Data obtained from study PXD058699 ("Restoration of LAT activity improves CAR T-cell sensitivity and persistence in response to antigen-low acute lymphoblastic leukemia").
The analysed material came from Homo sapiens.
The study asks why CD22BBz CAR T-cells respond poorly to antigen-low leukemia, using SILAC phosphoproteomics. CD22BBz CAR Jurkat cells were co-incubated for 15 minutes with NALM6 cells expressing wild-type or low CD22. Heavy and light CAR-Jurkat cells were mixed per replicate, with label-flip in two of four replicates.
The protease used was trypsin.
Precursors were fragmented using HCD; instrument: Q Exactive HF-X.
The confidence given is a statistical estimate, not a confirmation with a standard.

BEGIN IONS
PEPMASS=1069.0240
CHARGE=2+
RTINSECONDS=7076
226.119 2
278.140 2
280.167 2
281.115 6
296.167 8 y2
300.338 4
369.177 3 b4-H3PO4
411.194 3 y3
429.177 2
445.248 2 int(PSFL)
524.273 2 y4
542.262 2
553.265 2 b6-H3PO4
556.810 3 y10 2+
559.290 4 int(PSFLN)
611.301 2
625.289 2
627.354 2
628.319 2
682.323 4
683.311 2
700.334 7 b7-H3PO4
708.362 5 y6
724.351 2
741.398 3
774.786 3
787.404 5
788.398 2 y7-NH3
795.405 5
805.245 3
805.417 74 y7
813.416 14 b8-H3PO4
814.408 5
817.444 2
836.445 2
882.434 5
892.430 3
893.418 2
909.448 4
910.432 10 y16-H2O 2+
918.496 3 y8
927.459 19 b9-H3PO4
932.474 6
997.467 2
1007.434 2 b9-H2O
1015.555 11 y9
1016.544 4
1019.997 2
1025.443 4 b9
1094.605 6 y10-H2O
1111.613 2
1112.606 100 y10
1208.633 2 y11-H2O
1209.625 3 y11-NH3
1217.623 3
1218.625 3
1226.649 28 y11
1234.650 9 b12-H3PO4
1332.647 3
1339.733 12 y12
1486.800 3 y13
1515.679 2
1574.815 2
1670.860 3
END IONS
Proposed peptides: {"GELS(ph)PSFLNPPLPPSIDDR(+6)": "highly likely"}
Calculated monoisotopic mass: 2136.0236 Da
Precursor mass error: +4.6 ppm
Matched intensity: 76%
Backbone bonds with an ion: 11 of 18
From protein: Microtubule-associated protein 1A (MAP1A, P78559)
Organism: Homo sapiens